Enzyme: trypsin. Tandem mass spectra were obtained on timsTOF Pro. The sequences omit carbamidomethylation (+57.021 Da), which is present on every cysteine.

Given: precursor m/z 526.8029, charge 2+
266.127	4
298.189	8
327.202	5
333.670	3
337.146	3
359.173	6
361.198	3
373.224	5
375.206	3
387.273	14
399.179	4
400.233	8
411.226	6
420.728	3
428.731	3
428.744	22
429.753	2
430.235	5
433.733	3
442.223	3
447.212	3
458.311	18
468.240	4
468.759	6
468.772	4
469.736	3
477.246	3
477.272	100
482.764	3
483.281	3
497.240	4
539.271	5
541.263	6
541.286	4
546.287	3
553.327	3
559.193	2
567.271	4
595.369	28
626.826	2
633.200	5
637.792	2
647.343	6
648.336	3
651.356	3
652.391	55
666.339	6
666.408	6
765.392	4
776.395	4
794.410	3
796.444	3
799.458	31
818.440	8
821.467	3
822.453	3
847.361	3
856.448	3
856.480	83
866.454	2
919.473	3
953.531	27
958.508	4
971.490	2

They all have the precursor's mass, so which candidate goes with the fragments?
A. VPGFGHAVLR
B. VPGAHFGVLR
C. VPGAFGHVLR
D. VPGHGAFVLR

A, i.e. VPGFGHAVLR.

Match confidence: 99%
Interpreted peaks:
387.27 → y3+ +VLR
458.31 → y4+ +A
595.37 → y5+ +H
298.19 → y5++
652.39 → y6+ +G
799.46 → y7+ +F
400.23 → y7++
856.48 → y8+ +G
428.74 → y8++
953.53 → y9+ +P
477.27 → y9++
666.34 → b7+
333.67 → b7++
468.76 → y9-NH3++
266.13 → internal GHA
359.17 → internal PGFG
399.18 → internal GFGH
567.27 → internal PGFGHA